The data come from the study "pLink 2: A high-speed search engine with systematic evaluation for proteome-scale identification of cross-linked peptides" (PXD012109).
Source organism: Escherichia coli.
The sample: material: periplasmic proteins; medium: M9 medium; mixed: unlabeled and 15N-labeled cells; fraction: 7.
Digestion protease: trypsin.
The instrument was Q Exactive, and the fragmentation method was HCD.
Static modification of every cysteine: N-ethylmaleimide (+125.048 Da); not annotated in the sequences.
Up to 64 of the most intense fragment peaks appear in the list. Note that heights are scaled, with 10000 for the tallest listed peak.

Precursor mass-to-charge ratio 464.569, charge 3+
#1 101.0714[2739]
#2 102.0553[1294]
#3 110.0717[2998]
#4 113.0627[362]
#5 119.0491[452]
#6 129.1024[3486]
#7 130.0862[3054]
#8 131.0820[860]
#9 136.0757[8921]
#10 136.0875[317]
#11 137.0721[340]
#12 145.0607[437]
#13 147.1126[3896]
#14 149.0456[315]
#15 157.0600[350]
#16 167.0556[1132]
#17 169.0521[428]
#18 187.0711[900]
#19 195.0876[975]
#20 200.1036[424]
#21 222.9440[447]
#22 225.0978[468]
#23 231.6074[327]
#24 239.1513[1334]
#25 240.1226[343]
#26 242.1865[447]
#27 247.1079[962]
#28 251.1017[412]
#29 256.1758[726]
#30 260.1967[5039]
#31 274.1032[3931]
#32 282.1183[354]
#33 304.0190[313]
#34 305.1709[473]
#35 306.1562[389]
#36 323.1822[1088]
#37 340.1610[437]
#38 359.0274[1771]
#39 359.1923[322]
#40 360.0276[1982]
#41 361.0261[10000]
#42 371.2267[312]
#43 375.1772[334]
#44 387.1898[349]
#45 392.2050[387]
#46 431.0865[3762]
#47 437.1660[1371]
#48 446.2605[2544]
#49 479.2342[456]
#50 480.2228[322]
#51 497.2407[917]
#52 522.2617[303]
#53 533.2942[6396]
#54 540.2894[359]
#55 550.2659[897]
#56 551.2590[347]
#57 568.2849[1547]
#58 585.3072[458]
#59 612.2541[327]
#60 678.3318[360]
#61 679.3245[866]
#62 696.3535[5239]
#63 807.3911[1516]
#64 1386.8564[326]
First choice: KGHSSAQYSGEIK [almost certain]
Molecular formula: C59H94N18O21; Calculated monoisotopic mass: 1390.6841 Da; Share of listed intensity explained: 68%; Bond coverage: 7 of 12; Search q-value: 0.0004; From protein: Inhibitor of g-type lysozyme (pliG, P76002); Location: 33-45; Precursor neutral mass: 1390.685 Da; Order taken from the database: K1-H3, Q7-Y8, G10-E11
Peak annotations: {"101.0714": "immonium Q", "102.0553": "immonium E", "110.0717": "immonium H", "129.1024": "y1-H2O", "130.0862": "y1-NH3", "136.0757": "immonium Y", "145.0607": "int(SG)", "147.1126": "y1", "187.0711": "int(GE)", "195.0876": "int(GH)", "200.1036": "int(AQ)", "225.0978": "int(HS)", "240.1226": "b5-H2O++", "242.1865": "y2-H2O", "251.1017": "int(YS)", "260.1967": "y2", "274.1032": "int(SGE)", "282.1183": "int(GHS)", "305.1709": "b3-H2O", "306.1562": "b3-NH3", "323.1822": "b3", "340.1610": "b7-NH3++", "371.2267": "y3-H2O", "387.1898": "int(SGEI)", "392.2050": "b4-H2O", "437.1660": "int(YSGE)", "446.2605": "y4", "479.2342": "b5-H2O", "480.2228": "b5-NH3", "497.2407": "b5", "533.2942": "y5", "540.2894": "a6", "551.2590": "b6-NH3", "568.2849": "b6", "678.3318": "b7-H2O", "696.3535": "parent++", "807.3911": "y7-NH3"}